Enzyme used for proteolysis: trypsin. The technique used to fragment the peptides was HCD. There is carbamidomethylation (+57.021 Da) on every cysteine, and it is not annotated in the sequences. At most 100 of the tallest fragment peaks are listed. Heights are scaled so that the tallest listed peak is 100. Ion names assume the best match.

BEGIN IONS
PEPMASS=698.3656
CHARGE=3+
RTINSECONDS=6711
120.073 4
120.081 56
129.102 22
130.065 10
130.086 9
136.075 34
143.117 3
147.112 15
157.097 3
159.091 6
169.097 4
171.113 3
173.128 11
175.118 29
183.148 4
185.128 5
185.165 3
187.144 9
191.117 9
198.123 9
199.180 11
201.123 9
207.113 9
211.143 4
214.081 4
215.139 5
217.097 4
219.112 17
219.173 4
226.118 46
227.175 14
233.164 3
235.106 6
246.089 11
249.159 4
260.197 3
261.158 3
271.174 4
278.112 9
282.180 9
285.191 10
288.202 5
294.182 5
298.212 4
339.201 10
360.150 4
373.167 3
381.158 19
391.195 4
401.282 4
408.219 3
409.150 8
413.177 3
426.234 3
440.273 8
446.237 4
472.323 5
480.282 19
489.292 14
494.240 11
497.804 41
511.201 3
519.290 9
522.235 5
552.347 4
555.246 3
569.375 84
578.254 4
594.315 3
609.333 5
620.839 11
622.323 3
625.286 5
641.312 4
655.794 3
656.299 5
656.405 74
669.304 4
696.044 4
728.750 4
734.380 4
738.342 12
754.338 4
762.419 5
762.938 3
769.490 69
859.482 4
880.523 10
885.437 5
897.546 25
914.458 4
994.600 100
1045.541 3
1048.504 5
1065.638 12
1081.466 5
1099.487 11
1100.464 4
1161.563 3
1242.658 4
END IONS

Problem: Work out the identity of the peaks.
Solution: 994.600 (y9), 569.375 (y5), 656.405 (y6), 769.490 (y7), 120.081 (imm(F)), 226.118 (internal PQ), 497.804 (y9 2+), 136.075 (imm(Y)), 175.118 (y1), 897.546 (y8), 381.158 (a4), 489.292 (y9-NH3 2+), 227.175 (internal LL), 1065.638 (y10), 1099.487 (b11), 199.180 (internal LL-CO), 246.089 (b3), 173.128 (internal LS-CO), 494.240 (a5), 285.191 (y5 2+), 880.523 (y8-NH3), 339.201 (internal PQL), 198.123 (internal PQ-CO), 201.123 (internal LS), 282.180 (internal PAL), 278.112 (internal GGY), 207.113 (internal FS-CO), 409.150 (b4), 440.273 (y8-H2O 2+), 235.106 (internal FS), 185.128 (internal AL), 288.202 (y2), 522.235 (b5), 472.323 (y4), 1081.466 (b11-H2O), 298.212 (internal ALL), 169.097 (internal AP), 360.150 (internal SGSQ), 641.312 (a6), 391.195 (internal GGYL), 401.282 (y3), 552.347 (y5-NH3), 271.174 (y2-NH3), 217.097 (internal FS-H2O), 669.304 (b6), 426.234 (internal PQLS), 233.164 (internal LF-CO), 261.158 (internal LF)

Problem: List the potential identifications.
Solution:
* MGGYLFSGSQAPQLSPALLR: 99%

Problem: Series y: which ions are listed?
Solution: y1, y2, y3, y4, y5, y6, y7, y8, y9 and y10.